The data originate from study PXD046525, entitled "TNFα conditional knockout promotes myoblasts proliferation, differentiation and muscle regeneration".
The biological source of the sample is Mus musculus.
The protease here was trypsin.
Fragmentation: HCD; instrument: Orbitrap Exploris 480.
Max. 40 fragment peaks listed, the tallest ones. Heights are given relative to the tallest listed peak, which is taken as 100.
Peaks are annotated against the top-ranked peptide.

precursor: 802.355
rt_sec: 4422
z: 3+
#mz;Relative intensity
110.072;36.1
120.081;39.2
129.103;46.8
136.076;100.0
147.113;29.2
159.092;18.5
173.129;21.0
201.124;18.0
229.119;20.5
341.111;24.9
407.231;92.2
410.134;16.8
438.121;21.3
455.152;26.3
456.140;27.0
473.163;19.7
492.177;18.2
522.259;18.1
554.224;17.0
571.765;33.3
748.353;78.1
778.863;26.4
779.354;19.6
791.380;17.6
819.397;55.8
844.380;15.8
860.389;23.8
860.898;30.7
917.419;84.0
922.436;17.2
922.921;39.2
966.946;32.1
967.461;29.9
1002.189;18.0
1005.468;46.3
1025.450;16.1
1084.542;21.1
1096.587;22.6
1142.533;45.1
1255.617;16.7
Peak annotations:
- Imm-H, 110.072
- y1-H2O, 129.103
- Imm-Y, 136.076
- y1, 147.113
- Imm-W, 159.092
- b3-H2O, 341.111
- y3, 407.231
- b4-H2O, 455.152
- b4-NH3, 456.140
- b4, 473.163
- y4, 522.259
- b5-H2O, 554.224
- y9²⁺, 571.765
- y6, 748.353
- y12²⁺, 778.863
- y7, 819.397
- y13²⁺, 860.389
- y13²⁺ M+1, 860.898
- y14²⁺, 917.419
- y15²⁺, 966.946
- y8, 1005.468
- y9, 1142.533
- y10, 1255.617
Suggested sequence: EN(deam)NNVNYDWIHWAPEDPYK [0.65] / ENN(deam)NVNYDWIHWAPEDPYK [0.25] / ENNN(deam)VNYDWIHWAPEDPYK [0.10]
The site of the modification is ambiguous.
Measured neutral mass: 2404.043 Da